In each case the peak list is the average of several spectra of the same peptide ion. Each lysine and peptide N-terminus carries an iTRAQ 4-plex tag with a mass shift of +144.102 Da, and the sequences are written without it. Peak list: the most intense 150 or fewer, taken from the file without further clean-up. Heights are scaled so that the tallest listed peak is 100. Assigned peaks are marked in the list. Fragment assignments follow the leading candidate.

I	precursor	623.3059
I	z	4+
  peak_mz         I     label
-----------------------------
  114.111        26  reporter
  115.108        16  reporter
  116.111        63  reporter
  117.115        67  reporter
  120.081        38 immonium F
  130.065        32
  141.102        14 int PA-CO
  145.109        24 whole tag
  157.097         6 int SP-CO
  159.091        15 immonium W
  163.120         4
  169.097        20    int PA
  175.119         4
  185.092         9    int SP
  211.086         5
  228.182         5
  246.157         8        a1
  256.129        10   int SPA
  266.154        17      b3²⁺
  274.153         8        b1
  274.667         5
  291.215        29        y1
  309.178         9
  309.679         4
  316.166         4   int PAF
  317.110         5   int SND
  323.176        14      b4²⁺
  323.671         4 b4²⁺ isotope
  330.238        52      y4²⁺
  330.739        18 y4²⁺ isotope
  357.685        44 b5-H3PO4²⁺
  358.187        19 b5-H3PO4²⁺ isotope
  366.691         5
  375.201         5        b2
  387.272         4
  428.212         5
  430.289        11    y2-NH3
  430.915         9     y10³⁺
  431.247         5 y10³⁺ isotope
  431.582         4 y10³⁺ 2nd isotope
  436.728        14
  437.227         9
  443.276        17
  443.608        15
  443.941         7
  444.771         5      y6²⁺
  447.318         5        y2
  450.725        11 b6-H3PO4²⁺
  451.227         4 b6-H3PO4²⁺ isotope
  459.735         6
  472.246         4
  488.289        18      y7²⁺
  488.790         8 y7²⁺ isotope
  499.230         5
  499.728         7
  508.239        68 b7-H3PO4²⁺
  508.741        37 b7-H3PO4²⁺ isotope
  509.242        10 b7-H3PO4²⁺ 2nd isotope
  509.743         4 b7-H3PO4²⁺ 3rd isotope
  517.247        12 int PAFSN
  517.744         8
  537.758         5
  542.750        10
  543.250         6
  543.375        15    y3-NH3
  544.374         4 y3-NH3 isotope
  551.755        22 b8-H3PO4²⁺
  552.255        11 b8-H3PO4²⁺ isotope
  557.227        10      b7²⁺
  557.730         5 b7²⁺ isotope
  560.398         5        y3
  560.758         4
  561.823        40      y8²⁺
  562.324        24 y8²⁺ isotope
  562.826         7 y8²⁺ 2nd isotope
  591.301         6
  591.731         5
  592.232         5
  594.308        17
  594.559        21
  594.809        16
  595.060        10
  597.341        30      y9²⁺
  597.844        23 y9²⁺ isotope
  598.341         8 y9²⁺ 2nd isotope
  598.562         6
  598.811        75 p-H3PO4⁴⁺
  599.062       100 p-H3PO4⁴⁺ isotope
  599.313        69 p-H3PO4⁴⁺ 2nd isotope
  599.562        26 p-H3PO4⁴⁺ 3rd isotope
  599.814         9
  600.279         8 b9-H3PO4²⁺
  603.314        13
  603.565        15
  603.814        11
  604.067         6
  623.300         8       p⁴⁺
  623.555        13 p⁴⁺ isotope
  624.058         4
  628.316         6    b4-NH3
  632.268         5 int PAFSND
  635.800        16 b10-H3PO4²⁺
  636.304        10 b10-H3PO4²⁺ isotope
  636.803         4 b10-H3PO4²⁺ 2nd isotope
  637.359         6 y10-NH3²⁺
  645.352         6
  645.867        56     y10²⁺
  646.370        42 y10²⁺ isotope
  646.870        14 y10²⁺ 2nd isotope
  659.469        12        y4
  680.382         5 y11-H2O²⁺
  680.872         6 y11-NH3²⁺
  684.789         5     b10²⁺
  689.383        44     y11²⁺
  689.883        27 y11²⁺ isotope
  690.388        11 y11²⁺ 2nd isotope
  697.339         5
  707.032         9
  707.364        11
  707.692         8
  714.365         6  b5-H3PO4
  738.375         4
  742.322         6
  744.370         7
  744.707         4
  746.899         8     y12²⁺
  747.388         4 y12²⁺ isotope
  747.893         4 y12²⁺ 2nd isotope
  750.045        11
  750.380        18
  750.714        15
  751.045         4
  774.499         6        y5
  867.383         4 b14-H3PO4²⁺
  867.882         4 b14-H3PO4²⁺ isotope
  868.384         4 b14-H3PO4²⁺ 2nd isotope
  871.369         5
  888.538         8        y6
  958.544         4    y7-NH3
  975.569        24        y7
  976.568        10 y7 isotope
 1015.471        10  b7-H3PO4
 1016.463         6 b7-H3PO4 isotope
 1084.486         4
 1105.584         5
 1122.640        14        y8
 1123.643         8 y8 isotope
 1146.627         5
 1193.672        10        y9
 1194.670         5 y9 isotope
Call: ETRNS[+79.9663]WDSPAFSNDVIRK
How sure: high
Alternative assignments: none found
Formula: C99[13C]6H165N30[15N]2O36P | Theoretical neutral mass: 2489.1944 Da | Share of listed intensity explained: 78% | Cleavages seen: 16 of 17 | Protein's organism: Mus musculus

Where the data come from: Sample source (organism): Mus musculus. Fragmentation = HCD.